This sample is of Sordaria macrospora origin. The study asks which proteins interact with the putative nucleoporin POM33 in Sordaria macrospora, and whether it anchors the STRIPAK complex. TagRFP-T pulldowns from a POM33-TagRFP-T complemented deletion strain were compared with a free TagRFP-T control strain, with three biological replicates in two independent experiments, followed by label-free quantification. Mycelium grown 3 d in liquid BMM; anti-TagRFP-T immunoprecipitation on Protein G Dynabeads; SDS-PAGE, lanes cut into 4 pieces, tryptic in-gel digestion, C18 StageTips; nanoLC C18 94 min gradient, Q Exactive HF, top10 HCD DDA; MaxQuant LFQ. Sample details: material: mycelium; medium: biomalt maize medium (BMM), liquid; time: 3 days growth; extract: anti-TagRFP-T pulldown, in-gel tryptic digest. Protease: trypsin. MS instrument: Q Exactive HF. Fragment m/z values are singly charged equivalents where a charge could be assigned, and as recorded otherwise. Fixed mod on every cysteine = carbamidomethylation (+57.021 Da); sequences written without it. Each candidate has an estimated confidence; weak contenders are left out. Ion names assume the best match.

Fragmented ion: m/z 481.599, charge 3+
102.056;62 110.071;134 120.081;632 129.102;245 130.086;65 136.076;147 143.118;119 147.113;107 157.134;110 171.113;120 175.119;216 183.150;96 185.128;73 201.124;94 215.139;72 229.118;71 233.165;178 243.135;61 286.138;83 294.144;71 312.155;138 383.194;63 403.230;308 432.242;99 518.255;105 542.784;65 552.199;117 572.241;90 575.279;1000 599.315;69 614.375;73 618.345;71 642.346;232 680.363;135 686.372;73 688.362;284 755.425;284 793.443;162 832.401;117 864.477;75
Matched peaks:
- 175.119: y1
- 403.230: y3
- 518.255: y4
- 575.279: y5
- 688.362: y6
- 686.372: y12²⁺
- 642.346: b6
- 755.425: b7
- 312.155: b3-NH3
- 143.118: int. LG-CO
- 157.134: int. LA-CO
- 171.113: int. LG
- 185.128: int. LA
- 201.124: int. VE-CO
- 215.139: int. EL-CO
- 229.118: int. VE
- 243.135: int. EL
- 286.138: int. LGD
- 102.056: immonium E
Top candidate: AKELAELLGDVER (prob. 0.99)
Modified residues: none
Theoretical neutral mass: 1441.7777 Da
Explained intensity: 56%
Cleavages seen: 7 of 12
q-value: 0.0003
From protein: ENTH domain-containing protein (SMACR_01405, A0A8S8ZQG7)
Position in protein: 89-101
Taxon: Sordaria macrospora
Observed mass: 1441.775 Da
Stretches of unproven order: K2-E6, V11-E12